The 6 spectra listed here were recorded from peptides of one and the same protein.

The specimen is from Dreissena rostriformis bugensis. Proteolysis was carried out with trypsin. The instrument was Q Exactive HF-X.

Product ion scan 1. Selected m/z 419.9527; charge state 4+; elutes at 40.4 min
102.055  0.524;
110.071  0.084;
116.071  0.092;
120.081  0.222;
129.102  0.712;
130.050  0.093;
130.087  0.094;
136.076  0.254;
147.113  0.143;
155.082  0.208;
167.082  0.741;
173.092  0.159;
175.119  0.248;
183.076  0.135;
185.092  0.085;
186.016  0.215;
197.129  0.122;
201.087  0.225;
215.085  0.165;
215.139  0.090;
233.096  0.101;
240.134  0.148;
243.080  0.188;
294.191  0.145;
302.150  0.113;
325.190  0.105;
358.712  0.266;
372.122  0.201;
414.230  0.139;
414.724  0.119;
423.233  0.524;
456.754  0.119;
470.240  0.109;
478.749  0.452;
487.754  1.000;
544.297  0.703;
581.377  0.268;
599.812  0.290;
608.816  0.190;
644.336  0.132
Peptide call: EMEAELEEERKQR, confident
Annotated peaks: y(1) 175.119; y(4)^2 294.191; y(5)^2 358.712; y(6)^2 423.233; y(7)^2 487.754; y(8)^2 544.297; y(9)^2 608.816; y(10)^2 644.336; y(6)-H2O^2 414.230; y(6)-NH3^2 414.724; y(7)-H2O^2 478.749; y(9)-H2O^2 599.812; b(2)-H2O 243.080; b(3)-H2O 372.122; a(1) 102.055; a(2) 233.096; EA-CO internal 173.092; EA-H2O internal 183.076; EA internal 201.087

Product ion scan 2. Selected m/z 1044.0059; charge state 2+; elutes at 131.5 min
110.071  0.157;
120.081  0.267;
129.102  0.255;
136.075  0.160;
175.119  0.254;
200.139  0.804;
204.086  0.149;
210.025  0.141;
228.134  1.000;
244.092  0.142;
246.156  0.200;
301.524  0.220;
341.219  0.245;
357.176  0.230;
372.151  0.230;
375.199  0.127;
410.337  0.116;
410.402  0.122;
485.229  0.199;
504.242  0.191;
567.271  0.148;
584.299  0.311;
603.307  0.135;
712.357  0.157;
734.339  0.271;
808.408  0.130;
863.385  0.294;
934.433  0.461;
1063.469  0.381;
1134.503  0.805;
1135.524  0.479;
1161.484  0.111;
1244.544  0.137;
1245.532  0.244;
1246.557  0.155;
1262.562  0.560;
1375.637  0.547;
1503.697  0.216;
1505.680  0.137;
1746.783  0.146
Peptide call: NILNEQLQAEAEMVEEAR, confident
Annotated peaks: y(1) 175.119; y(2) 246.156; y(3) 375.199; y(4) 504.242; y(5) 603.307; y(6) 734.339; y(7) 863.385; y(8) 934.433; y(9) 1063.469; y(10) 1134.503; y(11) 1262.562; y(12) 1375.637; y(13) 1503.697; y(15) 1746.783; b(2) 228.134; b(3) 341.219; b(5) 584.299; b(6) 712.357; y(11)-H2O 1244.544; y(11)-NH3 1245.532; b(5)-NH3 567.271; b(7)-NH3 808.408; a(2) 200.139; NE internal 244.092; LNE internal 357.176; NEQ internal 372.151; LNEQ internal 485.229

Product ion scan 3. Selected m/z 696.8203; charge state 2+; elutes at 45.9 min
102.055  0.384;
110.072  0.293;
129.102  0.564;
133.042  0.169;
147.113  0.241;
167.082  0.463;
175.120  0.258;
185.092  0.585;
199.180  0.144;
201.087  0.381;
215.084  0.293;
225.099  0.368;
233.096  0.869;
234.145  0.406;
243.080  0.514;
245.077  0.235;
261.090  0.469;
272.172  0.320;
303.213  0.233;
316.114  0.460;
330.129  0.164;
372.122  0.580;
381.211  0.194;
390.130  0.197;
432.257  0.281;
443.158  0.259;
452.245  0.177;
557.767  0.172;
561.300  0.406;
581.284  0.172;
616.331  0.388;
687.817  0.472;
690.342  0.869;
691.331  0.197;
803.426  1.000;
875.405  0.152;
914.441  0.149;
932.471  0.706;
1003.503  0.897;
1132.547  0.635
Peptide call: EMEAELEEERK, confident
Annotated peaks: y(1) 147.113; y(2) 303.213; y(3) 432.257; y(4) 561.300; y(5) 690.342; y(6) 803.426; y(7) 932.471; y(8) 1003.503; y(9) 1132.547; b(2) 261.090; b(3) 390.130; y(1)-H2O 129.102; y(9)-H2O^2 557.767; b(2)-H2O 243.080; b(3)-H2O 372.122; b(4)-H2O 443.158; a(1) 102.055; a(2) 233.096; precursor-H2O^2 687.817; EA internal 201.087; EAE internal 330.129

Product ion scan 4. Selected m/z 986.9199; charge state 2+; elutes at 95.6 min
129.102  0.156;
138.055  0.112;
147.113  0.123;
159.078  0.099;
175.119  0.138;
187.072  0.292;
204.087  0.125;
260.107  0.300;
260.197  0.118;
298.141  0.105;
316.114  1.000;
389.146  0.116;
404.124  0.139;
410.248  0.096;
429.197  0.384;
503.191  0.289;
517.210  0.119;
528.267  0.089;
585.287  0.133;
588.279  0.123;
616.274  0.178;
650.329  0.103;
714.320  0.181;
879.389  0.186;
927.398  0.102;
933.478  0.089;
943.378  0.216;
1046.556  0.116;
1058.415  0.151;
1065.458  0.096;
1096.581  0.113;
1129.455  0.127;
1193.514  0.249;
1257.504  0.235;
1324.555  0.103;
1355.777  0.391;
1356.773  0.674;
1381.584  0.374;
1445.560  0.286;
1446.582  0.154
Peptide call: DAEIVGMGAADGGDTM(+15.99)FGSR, confident
Annotated peaks: y(1) 175.119; y(6) 714.320; y(9) 943.378; y(10) 1058.415; y(11) 1129.455; y(13) 1257.504; y(15) 1445.560; b(2) 187.072; b(3) 316.114; b(4) 429.197; b(5) 528.267; b(6) 585.287; y(9)-CH4SO 879.389; y(11)-CH4SO 1065.458; y(13)-CH4SO 1193.514; y(14)-CH4SO 1324.555; y(15)-CH4SO 1381.584; a(2) 159.078
Looks chimeric with: VC(+57.02)ENIPIVLC(+57.02)GNKVDIK (2+, m/z 986.02): y(1) 147.113; b(2) 260.107; y(2) 260.197; b(3) 389.146; b(4) 503.191; b(5) 616.274; y(8) 933.478; y(12) 1355.777

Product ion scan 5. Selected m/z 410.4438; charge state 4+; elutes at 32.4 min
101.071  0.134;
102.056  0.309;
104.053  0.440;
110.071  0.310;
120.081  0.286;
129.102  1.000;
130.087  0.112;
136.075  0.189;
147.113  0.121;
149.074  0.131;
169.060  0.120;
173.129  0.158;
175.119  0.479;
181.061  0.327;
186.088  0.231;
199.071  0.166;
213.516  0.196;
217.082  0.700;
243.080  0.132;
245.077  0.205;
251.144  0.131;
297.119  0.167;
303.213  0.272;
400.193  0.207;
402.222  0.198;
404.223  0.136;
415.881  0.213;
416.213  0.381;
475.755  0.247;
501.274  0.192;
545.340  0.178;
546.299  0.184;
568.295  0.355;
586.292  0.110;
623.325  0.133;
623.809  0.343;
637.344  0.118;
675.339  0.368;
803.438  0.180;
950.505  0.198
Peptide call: DEMQGQFKENEKR, confident
Annotated peaks: y(1) 175.119; y(2) 303.213; y(4) 546.299; y(5) 675.339; y(6) 803.438; y(6)^2 402.222; y(7) 950.505; y(7)^2 475.755; y(9)^2 568.295; b(2) 245.077; y(10)-H2O^2 623.325; y(10)-NH3^2 623.809; a(2) 217.082; QG internal 186.088; immonium Q 101.071; immonium E 102.056; immonium M 104.053; immonium F 120.081

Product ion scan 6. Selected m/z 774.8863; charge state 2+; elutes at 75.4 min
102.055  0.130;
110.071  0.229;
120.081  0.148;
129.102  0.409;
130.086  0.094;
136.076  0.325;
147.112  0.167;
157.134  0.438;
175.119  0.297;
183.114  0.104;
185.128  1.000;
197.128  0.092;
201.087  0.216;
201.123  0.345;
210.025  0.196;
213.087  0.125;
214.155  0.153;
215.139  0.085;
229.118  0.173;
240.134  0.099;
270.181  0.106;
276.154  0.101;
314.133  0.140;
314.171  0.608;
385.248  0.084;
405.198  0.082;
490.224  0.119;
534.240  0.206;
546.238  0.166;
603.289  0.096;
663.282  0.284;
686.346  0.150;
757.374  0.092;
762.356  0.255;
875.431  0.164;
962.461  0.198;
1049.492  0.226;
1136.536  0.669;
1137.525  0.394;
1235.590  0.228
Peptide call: LAEVSSSLVEEEEK, confident
Annotated peaks: y(1) 147.112; y(2) 276.154; y(3) 405.198; y(4) 534.240; y(5) 663.282; y(6) 762.356; y(7) 875.431; y(8) 962.461; y(9) 1049.492; y(10) 1136.536; y(11) 1235.590; b(2) 185.128; b(3) 314.171; y(1)-H2O 129.102; y(1)-NH3 130.086; a(2) 157.134; SL-H2O internal 183.114; AE internal 201.087; SL internal 201.123; EV internal 229.118; immonium E 102.055

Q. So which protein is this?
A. Myosin motor domain-containing protein (DPMN_026642, A0A9D4RDQ0, Dreissena polymorpha).